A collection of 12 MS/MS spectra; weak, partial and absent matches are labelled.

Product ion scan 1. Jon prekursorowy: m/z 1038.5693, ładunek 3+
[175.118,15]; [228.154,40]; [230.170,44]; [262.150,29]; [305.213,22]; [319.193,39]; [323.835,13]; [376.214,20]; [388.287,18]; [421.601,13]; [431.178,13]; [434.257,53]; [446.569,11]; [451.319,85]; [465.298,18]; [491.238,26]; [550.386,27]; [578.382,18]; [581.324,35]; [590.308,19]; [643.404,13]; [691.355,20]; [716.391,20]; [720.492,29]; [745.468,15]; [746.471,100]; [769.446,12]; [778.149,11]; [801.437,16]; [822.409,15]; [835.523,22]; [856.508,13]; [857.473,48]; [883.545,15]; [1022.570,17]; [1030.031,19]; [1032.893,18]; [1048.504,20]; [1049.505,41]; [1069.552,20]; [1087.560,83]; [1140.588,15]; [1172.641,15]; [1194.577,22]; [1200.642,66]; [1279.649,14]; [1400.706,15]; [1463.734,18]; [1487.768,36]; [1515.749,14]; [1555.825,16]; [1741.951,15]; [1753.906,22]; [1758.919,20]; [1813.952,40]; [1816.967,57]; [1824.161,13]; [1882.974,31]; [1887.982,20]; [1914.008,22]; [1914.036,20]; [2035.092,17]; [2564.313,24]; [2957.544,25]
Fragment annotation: 451.319 is y1 +K[TMTpro] | 550.386 is y2 +V | 720.492 is y4 +AV | 835.523 is y5 +D | 1914.036 is y11 | 434.257 is b1 +[TMTpro]-E | 581.324 is b2 +F | 857.473 is b4 +YL | 1087.560 is b6 +TE | 1200.642 is b7 +I | 1487.768 is b9 +PW[Trp->Kynurenin] | 2035.092 is b11 +K[TMTpro]D | 2564.313 is b16 | 1069.552 is b6-H2O | 716.391 is a3 | 1172.641 is a7 | 1032.893 is parent-NH3+++ | 305.213 is cleaved tag
Proposed peptide: [TMTpro]-EFYLTEIPW[Trp->Kynurenin]K[TMTpro]DEDDAVVK[TMTpro]
Est. probability: 85%
Next best: -
Modifications: a TMTpro tag on the N-terminus, oxidation to kynurenine on W9, a TMTpro tag on K10 and a TMTpro tag on K18
Backbone bonds with an ion: 11 of 17

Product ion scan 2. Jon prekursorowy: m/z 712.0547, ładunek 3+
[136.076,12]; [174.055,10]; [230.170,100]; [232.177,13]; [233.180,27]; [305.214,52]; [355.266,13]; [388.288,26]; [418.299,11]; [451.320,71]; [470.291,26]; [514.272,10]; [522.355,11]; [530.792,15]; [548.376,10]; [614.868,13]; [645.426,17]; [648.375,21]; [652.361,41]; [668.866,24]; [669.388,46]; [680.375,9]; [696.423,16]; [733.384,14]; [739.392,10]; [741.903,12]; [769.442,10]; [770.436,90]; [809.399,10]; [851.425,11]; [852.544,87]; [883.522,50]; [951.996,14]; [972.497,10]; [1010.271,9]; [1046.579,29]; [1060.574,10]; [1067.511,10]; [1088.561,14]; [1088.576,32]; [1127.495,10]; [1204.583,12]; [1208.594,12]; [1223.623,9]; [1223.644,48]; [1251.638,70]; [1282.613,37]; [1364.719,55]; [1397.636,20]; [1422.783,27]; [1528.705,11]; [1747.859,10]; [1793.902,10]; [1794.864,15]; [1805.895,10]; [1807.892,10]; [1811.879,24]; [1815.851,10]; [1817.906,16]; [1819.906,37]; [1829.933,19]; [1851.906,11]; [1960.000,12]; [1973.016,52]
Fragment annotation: 451.320 is y1 +K[+304.2071] | 669.388 is y2 +W[+31.9898] | 770.436 is y3 +T | 883.522 is y4 +L | 1046.579 is y5 +Y | 1282.613 is y7 +SC[+45.9877] | 1397.636 is y8 +D | 852.544 is b2 +[+304.2071]-K[+304.2071]D | 470.291 is b3++ +S | 1088.576 is b4 +C[+45.9877] | 1251.638 is b5 +Y | 1364.719 is b6 +L | 733.384 is b7++ +T | 652.361 is y2-NH3 | 1060.574 is a4 | 1223.644 is a5 | 136.076 is Y immonium | 305.214 is cleaved tag
Proposed peptide: [+304.2071]-K[+304.2071]DSC[+45.9877]YLTW[+31.9898]K[+304.2071]
Est. probability: 40%
Next best: -

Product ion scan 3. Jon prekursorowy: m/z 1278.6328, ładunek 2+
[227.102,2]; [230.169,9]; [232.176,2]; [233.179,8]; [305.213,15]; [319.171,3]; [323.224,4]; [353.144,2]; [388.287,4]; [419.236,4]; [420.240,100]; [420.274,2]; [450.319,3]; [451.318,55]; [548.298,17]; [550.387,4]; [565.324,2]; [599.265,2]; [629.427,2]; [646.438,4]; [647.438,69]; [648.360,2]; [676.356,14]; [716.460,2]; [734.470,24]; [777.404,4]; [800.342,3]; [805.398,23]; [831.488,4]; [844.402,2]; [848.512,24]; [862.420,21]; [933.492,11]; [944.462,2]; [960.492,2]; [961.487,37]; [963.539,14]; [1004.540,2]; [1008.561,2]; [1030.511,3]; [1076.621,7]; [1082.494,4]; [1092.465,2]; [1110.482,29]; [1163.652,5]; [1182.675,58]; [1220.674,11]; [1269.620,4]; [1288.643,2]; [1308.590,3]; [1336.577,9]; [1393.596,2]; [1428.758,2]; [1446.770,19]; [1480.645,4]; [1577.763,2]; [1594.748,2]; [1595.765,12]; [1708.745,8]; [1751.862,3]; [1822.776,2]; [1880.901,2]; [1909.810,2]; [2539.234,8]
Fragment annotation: 451.318 is y1 +K[+304.2071] | 550.387 is y2 +V | 647.438 is y3 +P | 734.470 is y4 +S | 848.512 is y5 +N | 963.539 is y6 +D | 1076.621 is y7 +I | 1163.652 is y8 +S | 1220.674 is y9 +G | 1446.770 is y11 +PE | 1595.765 is y12 +C[+45.9877] | 1751.862 is y14 +GV | 1880.901 is y15 +E | 420.240 is b1 +[+304.2071]-N[+0.9840] | 548.298 is b2 +Q | 676.356 is b3 +Q | 805.398 is b4 +E | 862.420 is b5 +G | 961.487 is b6 +V | 1110.482 is b7 +C[+45.9877] | 1336.577 is b9 +PE | 1393.596 is b10 +G | 1708.745 is b13 +SID | 1822.776 is b14 +N | 1909.810 is b15 +S | 629.427 is y3-H2O | 716.460 is y4-H2O | 831.488 is y5-NH3 | 1428.758 is y11-H2O | 1577.763 is y12-H2O | 844.402 is b5-H2O | 944.462 is b6-NH3 | 1092.465 is b7-H2O | 648.360 is a3 | 777.404 is a4 | 933.492 is a6 | 1082.494 is a7 | 1308.590 is a9 | 1269.620 is parent-H2O++ | 227.102 is internal PE | 599.265 is internal PEGSID | 305.213 is cleaved tag
Proposed peptide: [+304.2071]-N[+0.9840]QQEGVC[+45.9877]PEGSIDNSPVK[+304.2071]
Est. probability: 90%
Next best: -

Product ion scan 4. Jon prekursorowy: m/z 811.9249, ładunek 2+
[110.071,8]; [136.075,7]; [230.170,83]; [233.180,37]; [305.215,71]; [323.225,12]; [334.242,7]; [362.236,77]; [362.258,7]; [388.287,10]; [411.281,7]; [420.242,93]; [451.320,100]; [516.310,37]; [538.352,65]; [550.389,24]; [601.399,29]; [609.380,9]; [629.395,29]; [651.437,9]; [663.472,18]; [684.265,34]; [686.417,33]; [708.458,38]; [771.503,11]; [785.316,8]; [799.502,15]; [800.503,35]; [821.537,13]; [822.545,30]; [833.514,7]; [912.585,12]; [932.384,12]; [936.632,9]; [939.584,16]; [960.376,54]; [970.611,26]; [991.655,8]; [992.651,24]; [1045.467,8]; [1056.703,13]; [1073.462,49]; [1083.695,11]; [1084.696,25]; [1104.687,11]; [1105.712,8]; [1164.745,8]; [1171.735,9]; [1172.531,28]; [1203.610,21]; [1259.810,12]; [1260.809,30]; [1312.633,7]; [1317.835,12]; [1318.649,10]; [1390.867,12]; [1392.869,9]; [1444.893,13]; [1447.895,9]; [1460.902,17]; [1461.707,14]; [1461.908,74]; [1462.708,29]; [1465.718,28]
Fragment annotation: 451.320 is y1 +K[+304.2071] | 550.389 is y2 +V | 663.472 is y3 +L | 939.584 is y5 +EF | 1203.610 is y7 +C[+45.9877]D | 420.242 is b1 +[+304.2071]-N[+0.9840] | 684.265 is b3 +C[+45.9877]D | 960.376 is b5 +EF | 1073.462 is b6 +L | 1172.531 is b7 +V | 932.384 is a5 | 1045.467 is a6 | 305.215 is cleaved tag
Proposed peptide: [+304.2071]-N[+0.9840]C[+45.9877]DEFLVK[+304.2071]
Est. probability: 60%
Next best: -

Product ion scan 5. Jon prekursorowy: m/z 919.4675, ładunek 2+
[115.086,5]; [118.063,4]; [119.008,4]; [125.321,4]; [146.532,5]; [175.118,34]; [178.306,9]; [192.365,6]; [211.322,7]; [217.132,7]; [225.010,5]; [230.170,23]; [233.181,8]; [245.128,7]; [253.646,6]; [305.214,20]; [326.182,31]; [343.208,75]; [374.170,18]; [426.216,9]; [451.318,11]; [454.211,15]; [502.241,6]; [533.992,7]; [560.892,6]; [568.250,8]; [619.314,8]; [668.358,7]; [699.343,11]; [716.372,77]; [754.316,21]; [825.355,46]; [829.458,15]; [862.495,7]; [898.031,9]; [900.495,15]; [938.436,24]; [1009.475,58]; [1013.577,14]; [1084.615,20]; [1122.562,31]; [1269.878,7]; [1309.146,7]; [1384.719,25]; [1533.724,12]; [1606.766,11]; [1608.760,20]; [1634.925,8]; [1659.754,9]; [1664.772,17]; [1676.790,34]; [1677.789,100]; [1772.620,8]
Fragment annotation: 175.118 is y1 +R | 343.208 is y3 +PA | 619.314 is y5 +FE | 716.372 is y6 +P | 829.458 is y7 +I | 900.495 is y8 +A | 1013.577 is y9 +L | 1084.615 is y10 +A | 1384.719 is y14 | 454.211 is b1 +[+304.2071]-C[+45.9877] | 568.250 is b3 +GG | 754.316 is b5 +GE | 825.355 is b6 +A | 938.436 is b7 +L | 1009.475 is b8 +A | 1122.562 is b9 +I | 326.182 is y3-NH3 | 699.343 is y6-NH3 | 426.216 is a1 | 217.132 is internal PF-CO | 245.128 is internal PF | 374.170 is internal PFE | 305.214 is cleaved tag
Proposed peptide: [+304.2071]-C[+45.9877]GGGEALAIPFEPAR
Est. probability: 90%
Next best: -

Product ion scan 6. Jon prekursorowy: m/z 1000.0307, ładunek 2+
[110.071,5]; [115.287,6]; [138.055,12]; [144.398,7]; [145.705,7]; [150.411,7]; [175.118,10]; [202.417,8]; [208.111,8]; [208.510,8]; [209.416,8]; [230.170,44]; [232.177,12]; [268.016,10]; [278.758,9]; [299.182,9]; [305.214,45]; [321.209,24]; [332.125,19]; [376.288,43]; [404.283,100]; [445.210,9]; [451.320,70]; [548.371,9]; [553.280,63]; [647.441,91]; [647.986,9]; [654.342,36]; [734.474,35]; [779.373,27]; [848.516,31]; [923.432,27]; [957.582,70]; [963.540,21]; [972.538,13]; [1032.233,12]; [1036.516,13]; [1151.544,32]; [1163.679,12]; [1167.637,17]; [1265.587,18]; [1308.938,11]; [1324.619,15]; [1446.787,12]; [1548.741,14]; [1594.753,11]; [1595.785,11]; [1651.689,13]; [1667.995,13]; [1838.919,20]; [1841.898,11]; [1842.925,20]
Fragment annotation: 451.320 is y1 +K[+304.2071] | 647.441 is y3 +PV | 734.474 is y4 +S | 848.516 is y5 +N | 963.540 is y6 +D | 1446.787 is y11 | 1595.785 is y12 +C[+45.9877] | 404.283 is b1 +[+304.2071]-V | 553.280 is b2 +C[+45.9877] | 779.373 is b4 +PE | 923.432 is b6 +GS | 1036.516 is b7 +I | 1151.544 is b8 +D | 1265.587 is b9 +N | 1548.741 is b12 +SPV | 376.288 is a1 | 305.214 is cleaved tag
Proposed peptide: [+304.2071]-VC[+45.9877]PEGSIDNSPVK[+304.2071]
Est. probability: 90%
Next best: -

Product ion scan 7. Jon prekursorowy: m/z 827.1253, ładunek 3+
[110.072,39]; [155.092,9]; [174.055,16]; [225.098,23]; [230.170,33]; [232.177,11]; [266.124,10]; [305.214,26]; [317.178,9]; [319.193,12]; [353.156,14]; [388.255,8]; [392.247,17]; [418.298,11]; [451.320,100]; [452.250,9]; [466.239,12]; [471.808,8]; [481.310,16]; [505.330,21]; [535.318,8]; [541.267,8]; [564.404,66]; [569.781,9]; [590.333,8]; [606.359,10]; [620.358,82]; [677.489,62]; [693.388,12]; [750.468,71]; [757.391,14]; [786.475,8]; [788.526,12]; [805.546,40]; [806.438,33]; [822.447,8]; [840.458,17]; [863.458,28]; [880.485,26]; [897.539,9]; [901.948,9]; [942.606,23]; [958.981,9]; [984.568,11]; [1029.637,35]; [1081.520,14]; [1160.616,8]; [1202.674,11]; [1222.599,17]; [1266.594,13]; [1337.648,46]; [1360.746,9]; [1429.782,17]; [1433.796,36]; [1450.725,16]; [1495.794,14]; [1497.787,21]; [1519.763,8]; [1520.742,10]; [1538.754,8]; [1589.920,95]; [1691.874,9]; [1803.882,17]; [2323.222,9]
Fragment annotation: 451.320 is y1 +K[TMTpro] | 564.404 is y2 +L | 677.489 is y3 +L | 805.546 is y4 +Q | 942.606 is y5 +H | 471.808 is y5++ | 1029.637 is y6 +S | 392.247 is b1 +[TMTpro]-S | 505.330 is b2 +L | 620.358 is b3 +D | 806.438 is b4 +W | 863.458 is b5 +G | 1081.520 is b6 +W[Dioxidation] | 1337.648 is b9 +GQA | 1450.725 is b10 +I | 901.948 is b13++ +SHQ | 788.526 is y4-NH3 | 1519.763 is b11-H2O | 1520.742 is b11-NH3 | 225.098 is internal SH | 266.124 is internal HQ | 353.156 is internal SHQ | 466.239 is internal ISHQ | 110.072 is H immonium | 305.214 is cleaved tag
Proposed peptide: [TMTpro]-SLDWGW[Dioxidation]GQAISHQLLK[TMTpro]
Est. probability: 90%
Next best: -
Modifications: a TMTpro tag on the N-terminus, dioxidation on W6 and a TMTpro tag on K16
Backbone bonds with an ion: 13 of 15

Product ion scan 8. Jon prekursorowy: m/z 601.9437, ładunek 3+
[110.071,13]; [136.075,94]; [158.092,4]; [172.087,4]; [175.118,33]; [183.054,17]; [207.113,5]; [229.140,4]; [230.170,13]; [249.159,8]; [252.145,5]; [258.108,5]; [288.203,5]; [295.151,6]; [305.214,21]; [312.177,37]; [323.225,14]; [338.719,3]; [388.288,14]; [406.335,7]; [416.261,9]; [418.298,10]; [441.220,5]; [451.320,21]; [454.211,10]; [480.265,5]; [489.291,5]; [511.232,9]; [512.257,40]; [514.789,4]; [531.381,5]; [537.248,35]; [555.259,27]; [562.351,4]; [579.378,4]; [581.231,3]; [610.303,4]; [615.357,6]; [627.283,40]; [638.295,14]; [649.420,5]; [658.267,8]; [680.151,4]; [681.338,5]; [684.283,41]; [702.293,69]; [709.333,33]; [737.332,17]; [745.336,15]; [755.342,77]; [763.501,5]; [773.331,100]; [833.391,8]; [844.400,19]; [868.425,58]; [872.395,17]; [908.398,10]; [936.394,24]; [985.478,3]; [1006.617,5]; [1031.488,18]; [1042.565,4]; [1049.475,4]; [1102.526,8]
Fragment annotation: 175.118 is y1 +R | 312.177 is y2 +H | 441.220 is y3 +E | 512.257 is y4 +A | 627.283 is y5 +D | 755.342 is y6 +Q | 868.425 is y7 +I | 1031.488 is y8 +Y | 1102.526 is y9 +A | 454.211 is b1 +[+304.2071]-C[+45.9877] | 555.259 is b2 +T | 702.293 is b3 +M[+15.9949] | 773.331 is b4 +A | 936.394 is b5 +Y | 1049.475 is b6 +I | 158.092 is y1-NH3 | 295.151 is y2-NH3 | 737.332 is y6-H2O | 537.248 is b2-H2O | 638.295 is b3-CH4SO | 684.283 is b3-H2O | 709.333 is b4-CH4SO | 872.395 is b5-CH4SO | 985.478 is b6-CH4SO | 745.336 is a4 | 908.398 is a5 | 110.071 is H immonium | 136.075 is Y immonium | 305.214 is cleaved tag
Proposed peptide: [+304.2071]-C[+45.9877]TM[+15.9949]AYIQDAEHR
Est. probability: 90%
Next best: -

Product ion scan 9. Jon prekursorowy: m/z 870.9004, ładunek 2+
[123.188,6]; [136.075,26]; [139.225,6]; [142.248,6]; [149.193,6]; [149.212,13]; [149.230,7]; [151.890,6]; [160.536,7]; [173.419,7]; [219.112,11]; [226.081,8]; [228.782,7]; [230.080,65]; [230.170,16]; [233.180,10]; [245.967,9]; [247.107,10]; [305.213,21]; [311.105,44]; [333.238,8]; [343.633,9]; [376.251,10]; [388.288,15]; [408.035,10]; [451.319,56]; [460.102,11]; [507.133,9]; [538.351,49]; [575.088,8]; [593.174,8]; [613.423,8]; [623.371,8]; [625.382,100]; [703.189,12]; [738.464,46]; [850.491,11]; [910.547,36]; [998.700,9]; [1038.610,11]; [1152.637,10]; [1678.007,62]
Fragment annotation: 451.319 is y1 +K[+304.2071] | 538.351 is y2 +S | 625.382 is y3 +S | 738.464 is y4 +I | 910.547 is y6 +AT | 1038.610 is y7 +Q | 311.105 is b2 +YM[+15.9949] | 460.102 is b3 +C[+45.9877] | 703.189 is b5 +EN | 247.107 is b2-CH4SO | 136.075 is Y immonium | 305.213 is cleaved tag
Proposed peptide: YM[+15.9949]C[+45.9877]ENQATISSK[+304.2071]
Est. probability: 90%
Next best: -

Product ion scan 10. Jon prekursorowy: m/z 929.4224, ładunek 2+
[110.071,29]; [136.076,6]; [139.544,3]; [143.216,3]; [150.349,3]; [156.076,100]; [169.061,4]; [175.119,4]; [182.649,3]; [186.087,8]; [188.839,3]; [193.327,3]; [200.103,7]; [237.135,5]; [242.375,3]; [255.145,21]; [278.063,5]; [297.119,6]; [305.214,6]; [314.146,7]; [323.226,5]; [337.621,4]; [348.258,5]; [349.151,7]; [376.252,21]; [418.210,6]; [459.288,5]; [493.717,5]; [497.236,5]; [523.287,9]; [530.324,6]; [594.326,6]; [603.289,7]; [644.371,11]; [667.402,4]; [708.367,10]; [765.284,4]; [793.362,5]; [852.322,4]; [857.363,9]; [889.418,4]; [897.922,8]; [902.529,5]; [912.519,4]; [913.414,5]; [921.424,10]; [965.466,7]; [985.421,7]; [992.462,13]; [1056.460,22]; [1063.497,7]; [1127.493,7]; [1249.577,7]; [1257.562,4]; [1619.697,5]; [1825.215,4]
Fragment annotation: 156.076 is y1 +H | 255.145 is y2 +V | 418.210 is y3 +Y | 603.289 is y5 +GQ | 376.252 is b1 +[+304.2071]-A | 523.287 is b2 +M[+15.9949] | 594.326 is b3 +A | 708.367 is b4 +N | 857.363 is b5 +C[+45.9877] | 985.421 is b6 +Q | 1056.460 is b7 +A | 1127.493 is b8 +A | 237.135 is y2-H2O | 459.288 is b2-CH4SO | 530.324 is b3-CH4SO | 644.371 is b4-CH4SO | 793.362 is b5-CH4SO | 921.424 is b6-CH4SO | 992.462 is b7-CH4SO | 1063.497 is b8-CH4SO | 348.258 is a1 | 186.087 is internal AN | 200.103 is internal QA | 278.063 is internal C[+45.9877]Q | 314.146 is internal QGQ | 349.151 is internal GQY | 110.071 is H immonium | 136.076 is Y immonium | 305.214 is cleaved tag
Proposed peptide: [+304.2071]-AM[+15.9949]ANC[+45.9877]QAAQGQYVH
Est. probability: 90%
Next best: -

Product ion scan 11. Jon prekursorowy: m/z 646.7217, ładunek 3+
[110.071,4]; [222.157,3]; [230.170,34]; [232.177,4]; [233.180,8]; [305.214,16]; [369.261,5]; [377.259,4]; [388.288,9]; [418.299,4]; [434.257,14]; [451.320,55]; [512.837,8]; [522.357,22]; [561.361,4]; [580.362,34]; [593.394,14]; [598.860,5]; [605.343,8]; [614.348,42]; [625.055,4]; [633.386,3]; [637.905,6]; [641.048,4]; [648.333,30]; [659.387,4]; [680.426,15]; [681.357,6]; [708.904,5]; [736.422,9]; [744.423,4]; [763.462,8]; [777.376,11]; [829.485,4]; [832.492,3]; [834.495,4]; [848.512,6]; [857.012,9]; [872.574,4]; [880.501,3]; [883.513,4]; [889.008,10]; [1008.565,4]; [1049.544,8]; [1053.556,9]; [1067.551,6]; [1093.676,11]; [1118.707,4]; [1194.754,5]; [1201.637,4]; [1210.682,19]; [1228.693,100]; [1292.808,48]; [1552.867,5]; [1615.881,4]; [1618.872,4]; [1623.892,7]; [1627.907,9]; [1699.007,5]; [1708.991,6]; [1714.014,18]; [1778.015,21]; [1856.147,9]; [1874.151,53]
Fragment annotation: 451.320 is y1 +K[TMTpro] | 522.357 is y2 +A | 593.394 is y3 +A | 680.426 is y4 +S | 1201.637 is y9 | 369.261 is b1++ +[TMTpro]-K[TMTpro] | 512.837 is b4++ +LSS | 708.904 is b8++ | 744.423 is b9++ +A | 641.048 is parent-NH3+++ | 305.214 is cleaved tag
Proposed peptide: [TMTpro]-K[TMTpro]LSSAM[Dioxidation]SAAK[TMTpro]
Est. probability: 90%
Next best: -
Modifications: a TMTpro tag on the N-terminus, a TMTpro tag on K1, dioxidation on M6 and a TMTpro tag on K10
Backbone bonds with an ion: 6 of 9

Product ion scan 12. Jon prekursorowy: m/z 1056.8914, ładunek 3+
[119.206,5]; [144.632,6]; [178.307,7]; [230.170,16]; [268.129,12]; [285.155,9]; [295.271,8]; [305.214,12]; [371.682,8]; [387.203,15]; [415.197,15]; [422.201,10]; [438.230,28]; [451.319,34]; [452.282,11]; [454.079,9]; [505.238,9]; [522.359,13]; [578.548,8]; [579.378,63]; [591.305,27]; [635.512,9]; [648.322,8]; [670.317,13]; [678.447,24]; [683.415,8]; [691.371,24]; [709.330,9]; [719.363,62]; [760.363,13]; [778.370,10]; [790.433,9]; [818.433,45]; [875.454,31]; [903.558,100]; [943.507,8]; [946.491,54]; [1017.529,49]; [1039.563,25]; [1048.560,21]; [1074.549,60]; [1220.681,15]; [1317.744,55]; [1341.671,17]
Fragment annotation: 451.319 is y1 +K[TMTpro] | 522.359 is y2 +A | 579.378 is y3 +G | 678.447 is y4 +V | 903.558 is y7 +PGA | 452.282 is y7++ | 1317.744 is y11 | 591.305 is b3 +[TMTpro]-GND | 648.322 is b4 +G | 719.363 is b5 +A | 818.433 is b6 +V | 875.454 is b7 +G | 946.491 is b8 +A | 1017.529 is b9 +A | 1074.549 is b10 +G | 1341.671 is b13 +PP[Oxidation]G | 691.371 is a5 | 790.433 is a6 | 268.129 is internal GPP[Oxidation] | 285.155 is internal GAVG | 415.197 is internal PP[Oxidation]GF | 305.214 is cleaved tag
Proposed peptide: [TMTpro]-GNDGAVGAAGPP[Oxidation]GPTGPTGPP[Oxidation]GFPGAVGAK[TMTpro]
Est. probability: 70%
Next best: -

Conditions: organism=Mus musculus. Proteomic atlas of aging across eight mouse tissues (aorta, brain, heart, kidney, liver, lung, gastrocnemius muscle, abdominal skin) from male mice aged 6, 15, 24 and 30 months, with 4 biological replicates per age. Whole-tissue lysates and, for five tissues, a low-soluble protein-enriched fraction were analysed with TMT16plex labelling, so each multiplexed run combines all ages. Enzyme used for proteolysis: trypsin. Mass spectrometer: Orbitrap Fusion Lumos.